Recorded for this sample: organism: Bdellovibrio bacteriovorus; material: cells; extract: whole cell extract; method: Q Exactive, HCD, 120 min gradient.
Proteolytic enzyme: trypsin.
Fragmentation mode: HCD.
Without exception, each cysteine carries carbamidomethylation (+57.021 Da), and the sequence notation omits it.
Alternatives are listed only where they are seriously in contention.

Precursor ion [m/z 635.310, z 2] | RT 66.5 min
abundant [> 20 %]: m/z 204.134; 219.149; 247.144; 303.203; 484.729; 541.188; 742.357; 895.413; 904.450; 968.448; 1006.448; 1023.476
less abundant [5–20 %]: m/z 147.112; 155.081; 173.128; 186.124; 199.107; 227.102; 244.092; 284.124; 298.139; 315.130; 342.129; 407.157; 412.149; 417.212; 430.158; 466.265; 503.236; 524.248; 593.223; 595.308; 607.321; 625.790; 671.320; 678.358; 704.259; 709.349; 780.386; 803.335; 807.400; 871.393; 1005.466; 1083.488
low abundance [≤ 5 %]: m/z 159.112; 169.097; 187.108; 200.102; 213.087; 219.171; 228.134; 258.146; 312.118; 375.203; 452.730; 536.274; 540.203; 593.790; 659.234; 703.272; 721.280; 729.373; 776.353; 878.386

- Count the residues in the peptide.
  The peptide has 11 residues.

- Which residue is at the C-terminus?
  That is lysine (K).

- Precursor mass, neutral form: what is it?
  1268.605 Da, calculated as (m/z − 1.00728) × 2.

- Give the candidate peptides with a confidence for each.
  1. FVQDANEYVGK (confidence 99%)

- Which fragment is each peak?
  [(147.112, "y_1+"), (186.124, "y_2-H2O+"), (187.108, "y_2-NH3+"), (204.134, "y_2+"), (219.149, "a_2+"), (228.134, "internal VQ"), (244.092, "internal QD"), (247.144, "b_2+"), (303.203, "y_3+"), (315.130, "internal QDA"), (375.203, "b_3+"), (407.157, "internal NEY"), (430.158, "internal DANE"), (466.265, "y_4+"), (503.236, "y_9-H2O++"), (595.308, "y_5+"), (709.349, "y_6+"), (780.386, "y_7+"), (878.386, "y_8-NH3+"), (895.413, "y_8+"), (1005.466, "y_9-H2O+"), (1006.448, "y_9-NH3+"), (1023.476, "y_9+")]

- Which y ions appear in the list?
  y1, y2, y3, y4, y5, y6, y7, y8 and y9.

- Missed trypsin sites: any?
  Missed cleavages: none.

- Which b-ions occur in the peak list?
  b2 and b3.